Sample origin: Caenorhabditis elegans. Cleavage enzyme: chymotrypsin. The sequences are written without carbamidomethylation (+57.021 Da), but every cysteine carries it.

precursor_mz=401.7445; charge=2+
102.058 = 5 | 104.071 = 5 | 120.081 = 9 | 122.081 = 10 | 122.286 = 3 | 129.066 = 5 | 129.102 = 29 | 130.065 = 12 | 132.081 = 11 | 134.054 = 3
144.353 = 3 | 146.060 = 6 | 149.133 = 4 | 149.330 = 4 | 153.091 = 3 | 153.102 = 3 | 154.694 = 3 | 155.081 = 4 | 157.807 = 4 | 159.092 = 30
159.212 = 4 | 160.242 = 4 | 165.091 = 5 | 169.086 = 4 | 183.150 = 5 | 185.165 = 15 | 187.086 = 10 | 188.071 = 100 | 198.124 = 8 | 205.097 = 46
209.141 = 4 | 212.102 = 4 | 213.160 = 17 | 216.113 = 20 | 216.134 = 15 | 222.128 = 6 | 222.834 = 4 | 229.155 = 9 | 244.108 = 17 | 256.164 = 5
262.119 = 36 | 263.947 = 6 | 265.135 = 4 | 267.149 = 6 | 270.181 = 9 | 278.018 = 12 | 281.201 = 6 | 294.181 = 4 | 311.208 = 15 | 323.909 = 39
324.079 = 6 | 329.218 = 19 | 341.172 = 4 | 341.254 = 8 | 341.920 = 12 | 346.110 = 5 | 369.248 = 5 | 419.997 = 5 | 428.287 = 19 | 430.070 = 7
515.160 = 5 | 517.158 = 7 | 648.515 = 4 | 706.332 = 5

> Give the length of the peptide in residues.
The peptide is 7 residues long.

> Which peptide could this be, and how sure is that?
  SKLVIGW	99%

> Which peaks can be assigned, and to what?
159.092 imm(W), 187.086 y1-H2O, 198.124 b2-H2O, 205.097 y1, 216.134 b2, 244.108 y2-H2O, 262.119 y2, 270.181 internal VIG, 311.208 b3-H2O, 329.218 b3, 341.254 internal KLV, 428.287 b4

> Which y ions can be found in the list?
y1 and y2.